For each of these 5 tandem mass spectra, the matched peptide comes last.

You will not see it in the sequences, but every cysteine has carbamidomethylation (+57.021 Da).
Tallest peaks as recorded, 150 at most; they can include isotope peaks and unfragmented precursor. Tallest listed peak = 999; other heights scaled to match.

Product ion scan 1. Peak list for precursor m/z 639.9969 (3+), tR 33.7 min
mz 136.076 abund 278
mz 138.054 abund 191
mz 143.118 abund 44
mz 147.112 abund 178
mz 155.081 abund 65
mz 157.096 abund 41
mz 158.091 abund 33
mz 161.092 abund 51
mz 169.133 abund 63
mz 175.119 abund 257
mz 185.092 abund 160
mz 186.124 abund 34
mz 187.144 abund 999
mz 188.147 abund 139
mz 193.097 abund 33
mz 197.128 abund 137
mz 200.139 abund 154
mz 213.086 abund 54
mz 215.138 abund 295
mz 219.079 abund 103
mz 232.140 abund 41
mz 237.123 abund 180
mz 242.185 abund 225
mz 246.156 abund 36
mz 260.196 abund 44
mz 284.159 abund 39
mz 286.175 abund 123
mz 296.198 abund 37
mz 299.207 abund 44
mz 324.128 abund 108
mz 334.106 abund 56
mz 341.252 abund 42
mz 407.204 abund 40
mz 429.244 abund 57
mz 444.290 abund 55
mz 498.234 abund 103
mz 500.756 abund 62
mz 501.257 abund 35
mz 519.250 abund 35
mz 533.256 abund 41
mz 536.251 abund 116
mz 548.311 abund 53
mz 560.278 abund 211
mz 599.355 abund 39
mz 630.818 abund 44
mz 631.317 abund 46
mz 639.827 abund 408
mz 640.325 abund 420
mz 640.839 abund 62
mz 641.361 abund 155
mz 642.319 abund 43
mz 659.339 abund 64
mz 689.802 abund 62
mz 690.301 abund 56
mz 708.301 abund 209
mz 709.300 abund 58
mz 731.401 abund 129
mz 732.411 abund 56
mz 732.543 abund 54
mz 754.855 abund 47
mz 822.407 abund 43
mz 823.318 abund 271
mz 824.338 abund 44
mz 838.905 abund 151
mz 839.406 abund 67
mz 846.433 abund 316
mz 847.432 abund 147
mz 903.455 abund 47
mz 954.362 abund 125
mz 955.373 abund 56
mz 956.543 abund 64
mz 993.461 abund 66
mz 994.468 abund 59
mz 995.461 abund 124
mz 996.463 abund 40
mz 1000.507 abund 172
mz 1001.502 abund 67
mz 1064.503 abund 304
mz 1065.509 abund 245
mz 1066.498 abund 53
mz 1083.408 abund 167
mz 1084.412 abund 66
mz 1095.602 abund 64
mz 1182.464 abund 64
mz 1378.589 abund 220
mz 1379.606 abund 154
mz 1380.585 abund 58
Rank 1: IKVAKPVVEMDGDEMTR
Confidence in the match: very strong
Chemical formula: C81H140N22O27S2
Precursor mass error: -0.6 ppm
Explained intensity: 23%
Protein's organism: Homo sapiens
Residues the ladder does not order: I1-K2, A4-K5, P6-V7, G12-D13, M15-T16
Explained peaks:
158.091 y1-NH3
175.119 y1
242.185 b2
296.198 internal PVV
299.207 internal KVA
341.252 b3
407.204 y3
536.251 y4
689.802 y12++
690.301 y12++ M+1
708.301 y6
709.300 y6 M+1
823.318 y7
838.905 y15++
839.406 y15++ M+1
954.362 y8
955.373 y8 M+1
1083.408 y9
1084.412 y9 M+1
1182.464 y10
1378.589 y12

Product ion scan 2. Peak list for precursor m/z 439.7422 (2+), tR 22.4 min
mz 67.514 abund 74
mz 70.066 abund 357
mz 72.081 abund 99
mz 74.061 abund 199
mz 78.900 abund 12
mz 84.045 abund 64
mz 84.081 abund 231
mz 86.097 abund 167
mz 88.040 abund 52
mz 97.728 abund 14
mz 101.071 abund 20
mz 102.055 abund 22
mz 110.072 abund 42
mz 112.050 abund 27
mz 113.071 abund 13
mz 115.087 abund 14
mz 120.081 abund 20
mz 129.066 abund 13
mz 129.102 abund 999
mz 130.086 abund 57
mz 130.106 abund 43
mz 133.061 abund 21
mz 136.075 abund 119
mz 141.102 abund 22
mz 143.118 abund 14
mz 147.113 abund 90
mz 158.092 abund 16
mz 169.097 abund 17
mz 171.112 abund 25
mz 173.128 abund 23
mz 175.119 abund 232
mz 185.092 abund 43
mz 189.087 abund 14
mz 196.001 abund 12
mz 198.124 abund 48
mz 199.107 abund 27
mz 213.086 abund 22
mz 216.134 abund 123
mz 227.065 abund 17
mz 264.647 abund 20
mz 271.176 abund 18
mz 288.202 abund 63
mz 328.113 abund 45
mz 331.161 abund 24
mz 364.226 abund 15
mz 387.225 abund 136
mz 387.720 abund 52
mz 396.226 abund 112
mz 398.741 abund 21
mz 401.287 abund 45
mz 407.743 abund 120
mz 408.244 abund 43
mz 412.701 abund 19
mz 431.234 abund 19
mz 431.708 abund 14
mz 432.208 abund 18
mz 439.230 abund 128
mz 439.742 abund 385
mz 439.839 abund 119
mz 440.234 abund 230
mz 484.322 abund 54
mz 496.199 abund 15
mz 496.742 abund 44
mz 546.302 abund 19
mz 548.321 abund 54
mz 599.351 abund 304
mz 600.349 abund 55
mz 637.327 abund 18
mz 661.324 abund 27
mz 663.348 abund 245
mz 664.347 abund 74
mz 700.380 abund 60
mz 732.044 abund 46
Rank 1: SKDM[Oxidation]IIR
Confidence in the match: very strong
Chemical formula: C36H67N11O12S
Precursor mass error: +0.8 ppm
Explained intensity: 41%
Protein's organism: Homo sapiens
Residues the ladder does not order: none
Explained peaks:
84.081 immonium K-NH3
86.097 immonium L/I
88.040 immonium D
158.092 y1-NH3
175.119 y1
198.124 b2-H2O
199.107 b2-NH3
216.134 b2
271.176 y2-NH3
288.202 y2
331.161 b3
364.226 y6-CH4SO++
396.226 y6++
401.287 y3
407.743 prec-CH4SO++
408.244 prec-CH4SO++ M+1
439.742 prec++
484.322 y4-CH4SO
548.321 y4
599.351 y5-CH4SO
600.349 y5-CH4SO M+1
663.348 y5
664.347 y5 M+1

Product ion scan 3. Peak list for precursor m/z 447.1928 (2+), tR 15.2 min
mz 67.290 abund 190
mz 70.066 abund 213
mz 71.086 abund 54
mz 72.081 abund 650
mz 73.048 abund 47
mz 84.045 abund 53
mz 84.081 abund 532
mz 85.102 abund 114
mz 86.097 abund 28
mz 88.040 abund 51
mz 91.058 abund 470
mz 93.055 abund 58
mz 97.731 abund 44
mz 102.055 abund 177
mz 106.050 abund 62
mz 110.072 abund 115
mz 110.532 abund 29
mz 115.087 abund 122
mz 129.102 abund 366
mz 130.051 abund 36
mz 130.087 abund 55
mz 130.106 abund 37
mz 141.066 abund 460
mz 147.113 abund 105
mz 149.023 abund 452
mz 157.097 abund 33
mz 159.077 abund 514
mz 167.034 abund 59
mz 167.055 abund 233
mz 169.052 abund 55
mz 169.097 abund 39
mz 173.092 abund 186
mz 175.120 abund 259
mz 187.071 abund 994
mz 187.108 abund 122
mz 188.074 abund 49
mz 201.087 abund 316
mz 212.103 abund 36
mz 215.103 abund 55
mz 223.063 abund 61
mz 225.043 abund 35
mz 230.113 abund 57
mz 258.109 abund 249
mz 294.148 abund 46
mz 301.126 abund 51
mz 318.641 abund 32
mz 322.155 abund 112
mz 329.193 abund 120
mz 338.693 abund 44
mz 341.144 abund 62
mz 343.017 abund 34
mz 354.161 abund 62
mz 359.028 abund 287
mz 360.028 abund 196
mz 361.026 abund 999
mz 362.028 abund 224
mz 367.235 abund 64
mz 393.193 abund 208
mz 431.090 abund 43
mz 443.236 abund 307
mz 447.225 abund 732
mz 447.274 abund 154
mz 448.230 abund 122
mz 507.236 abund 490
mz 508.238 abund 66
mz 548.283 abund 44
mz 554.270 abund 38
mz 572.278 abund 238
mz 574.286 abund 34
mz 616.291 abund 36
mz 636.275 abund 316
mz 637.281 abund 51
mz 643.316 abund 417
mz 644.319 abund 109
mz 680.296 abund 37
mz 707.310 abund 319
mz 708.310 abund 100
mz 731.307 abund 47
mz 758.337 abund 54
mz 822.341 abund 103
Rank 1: ADAENAM[Oxidation]R
Confidence in the match: very strong
Chemical formula: C33H56N12O15S
Precursor mass error: +0.2 ppm
Explained intensity: 38%
Residues the ladder does not order: none
Explained peaks:
84.045 immonium E-H2O
88.040 immonium D
102.055 immonium E
159.077 a2
175.120 y1
187.071 b2
188.074 b2 M+1
230.113 a3
258.109 b3
318.641 y5++
322.155 y2
329.193 y3-CH4SO
354.161 y6++
393.193 y3
443.236 y4-CH4SO
507.236 y4
508.238 y4 M+1
572.278 y5-CH4SO
636.275 y5
637.281 y5 M+1
643.316 y6-CH4SO
644.319 y6-CH4SO M+1
707.310 y6
708.310 y6 M+1
822.341 y7

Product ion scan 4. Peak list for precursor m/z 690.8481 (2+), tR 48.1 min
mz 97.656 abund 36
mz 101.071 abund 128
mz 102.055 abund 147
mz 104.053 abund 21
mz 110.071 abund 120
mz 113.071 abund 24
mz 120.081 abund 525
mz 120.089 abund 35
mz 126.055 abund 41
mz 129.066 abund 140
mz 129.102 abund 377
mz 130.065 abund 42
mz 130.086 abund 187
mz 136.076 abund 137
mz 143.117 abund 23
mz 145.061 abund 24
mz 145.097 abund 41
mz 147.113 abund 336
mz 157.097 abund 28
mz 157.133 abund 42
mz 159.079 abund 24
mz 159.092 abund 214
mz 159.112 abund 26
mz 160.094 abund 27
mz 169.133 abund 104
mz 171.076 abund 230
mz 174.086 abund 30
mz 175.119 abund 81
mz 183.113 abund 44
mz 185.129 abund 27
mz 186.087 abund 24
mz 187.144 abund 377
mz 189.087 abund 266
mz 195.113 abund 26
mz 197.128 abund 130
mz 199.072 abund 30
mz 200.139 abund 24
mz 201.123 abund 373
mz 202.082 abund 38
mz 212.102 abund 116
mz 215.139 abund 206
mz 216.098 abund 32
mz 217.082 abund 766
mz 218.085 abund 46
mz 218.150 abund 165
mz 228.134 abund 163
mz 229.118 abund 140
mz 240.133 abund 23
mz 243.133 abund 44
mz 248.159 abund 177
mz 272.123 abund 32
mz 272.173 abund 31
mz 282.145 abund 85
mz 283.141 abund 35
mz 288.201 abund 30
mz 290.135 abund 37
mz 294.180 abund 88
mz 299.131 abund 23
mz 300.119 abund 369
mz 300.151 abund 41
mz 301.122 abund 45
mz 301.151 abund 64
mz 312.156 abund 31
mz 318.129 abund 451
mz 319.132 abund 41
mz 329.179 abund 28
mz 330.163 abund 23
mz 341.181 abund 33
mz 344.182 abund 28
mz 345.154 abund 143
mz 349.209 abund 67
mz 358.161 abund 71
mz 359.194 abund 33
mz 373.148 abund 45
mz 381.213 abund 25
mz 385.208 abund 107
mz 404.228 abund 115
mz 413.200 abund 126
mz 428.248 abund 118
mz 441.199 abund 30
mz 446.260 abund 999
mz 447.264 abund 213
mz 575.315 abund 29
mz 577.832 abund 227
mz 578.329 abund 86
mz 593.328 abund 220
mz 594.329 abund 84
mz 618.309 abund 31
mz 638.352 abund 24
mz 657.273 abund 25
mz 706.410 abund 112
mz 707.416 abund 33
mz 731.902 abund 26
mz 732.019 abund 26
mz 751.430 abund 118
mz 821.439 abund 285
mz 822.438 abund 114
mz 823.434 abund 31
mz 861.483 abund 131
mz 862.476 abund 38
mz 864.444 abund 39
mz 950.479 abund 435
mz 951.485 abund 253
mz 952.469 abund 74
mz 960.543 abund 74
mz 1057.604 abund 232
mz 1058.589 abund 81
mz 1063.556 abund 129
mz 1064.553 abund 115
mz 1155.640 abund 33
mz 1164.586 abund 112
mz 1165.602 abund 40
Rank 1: TDTLEDLFPTTK
Confidence in the match: very strong
Chemical formula: C61H97N13O23
Precursor mass error: -0.3 ppm
Explained intensity: 65%
Protein's organism: Homo sapiens
Residues the ladder does not order: T1-D2
Explained peaks:
102.055 immonium E
120.081 immonium F
129.102 y1-H2O
130.086 y1-NH3
147.113 y1
187.144 internal TL-CO
189.087 a2
197.128 internal TL-H2O
199.072 b2-H2O
201.123 internal DL-CO
215.139 internal TL
217.082 b2
218.085 b2 M+1
229.118 internal DL
243.133 internal LE
248.159 y2
290.135 a3
300.119 b3-H2O
301.122 b3-H2O M+1
312.156 internal DTL-H2O
318.129 b3
319.132 b3 M+1
330.163 internal DTL
344.182 internal TLE
349.209 y3
358.161 internal LED
413.200 b4-H2O
428.248 y4-H2O
446.260 y4
447.264 y4 M+1
575.315 y5-H2O
593.328 y5
594.329 y5 M+1
657.273 b6-H2O
706.410 y6
707.416 y6 M+1
821.439 y7
822.438 y7 M+1
823.434 y7 M+2
950.479 y8
951.485 y8 M+1
1063.556 y9
1064.553 y9 M+1

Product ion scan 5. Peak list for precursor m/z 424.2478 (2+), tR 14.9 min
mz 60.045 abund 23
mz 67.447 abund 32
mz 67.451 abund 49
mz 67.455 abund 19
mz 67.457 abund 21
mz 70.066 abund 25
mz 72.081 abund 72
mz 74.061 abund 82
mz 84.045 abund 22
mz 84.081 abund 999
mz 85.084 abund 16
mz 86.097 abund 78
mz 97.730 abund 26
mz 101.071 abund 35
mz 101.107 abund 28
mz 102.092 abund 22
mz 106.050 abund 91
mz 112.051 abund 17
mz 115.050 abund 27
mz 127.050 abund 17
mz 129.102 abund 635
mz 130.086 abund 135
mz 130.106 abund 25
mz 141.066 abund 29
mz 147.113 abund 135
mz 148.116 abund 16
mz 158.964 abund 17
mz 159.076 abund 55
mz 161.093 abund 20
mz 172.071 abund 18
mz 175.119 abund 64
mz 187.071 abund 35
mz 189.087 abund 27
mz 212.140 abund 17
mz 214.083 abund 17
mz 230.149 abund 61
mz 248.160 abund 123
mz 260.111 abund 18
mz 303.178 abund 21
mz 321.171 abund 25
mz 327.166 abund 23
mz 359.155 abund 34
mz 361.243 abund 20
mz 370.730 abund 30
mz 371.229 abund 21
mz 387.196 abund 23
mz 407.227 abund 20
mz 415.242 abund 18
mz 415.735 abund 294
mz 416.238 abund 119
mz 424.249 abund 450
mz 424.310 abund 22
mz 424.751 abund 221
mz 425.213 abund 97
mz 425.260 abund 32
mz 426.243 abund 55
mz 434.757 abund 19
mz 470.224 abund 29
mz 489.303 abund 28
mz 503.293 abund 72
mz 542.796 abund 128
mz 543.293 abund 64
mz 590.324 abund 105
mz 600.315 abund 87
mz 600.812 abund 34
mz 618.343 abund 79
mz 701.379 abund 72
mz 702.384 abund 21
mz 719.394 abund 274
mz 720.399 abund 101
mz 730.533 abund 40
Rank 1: KTEQITK
Confidence in the match: very strong
Chemical formula: C36H66N10O13
Precursor mass error: -0.0 ppm
Explained intensity: 72%
Protein's organism: Homo sapiens
Residues the ladder does not order: none
Explained peaks:
74.061 immonium T
84.045 immonium E-H2O
84.081 immonium K-NH3
85.084 immonium K-NH3 M+1
86.097 immonium L/I
101.071 immonium Q
101.107 a1
129.102 y1-H2O
130.086 y1-NH3
130.106 y1-H2O M+1
147.113 y1
148.116 y1 M+1
212.140 b2-H2O
230.149 b2
248.160 y2
359.155 internal TEQ
361.243 y3
415.242 prec-H2O++
415.735 prec-NH3++
416.238 prec-NH3++ M+1
424.249 prec++
424.751 prec++ M+1
470.224 b4-NH3
489.303 y4
618.343 y5
701.379 b6
702.384 b6 M+1
719.394 y6
720.399 y6 M+1

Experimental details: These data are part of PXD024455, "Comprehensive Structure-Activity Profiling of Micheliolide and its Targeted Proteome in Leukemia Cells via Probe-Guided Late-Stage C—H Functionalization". Sample source (organism): Homo sapiens. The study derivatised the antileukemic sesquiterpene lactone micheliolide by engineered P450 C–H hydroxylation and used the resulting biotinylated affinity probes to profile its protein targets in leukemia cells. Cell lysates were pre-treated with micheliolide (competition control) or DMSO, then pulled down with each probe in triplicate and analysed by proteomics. Sample details: strain: M9-ENL1; material: cell lysate; extract: neutravidin pull-down with biotinylated micheliolide probe. Proteins were digested with trypsin. Spectra from Q Exactive Plus, fragmentation method HCD.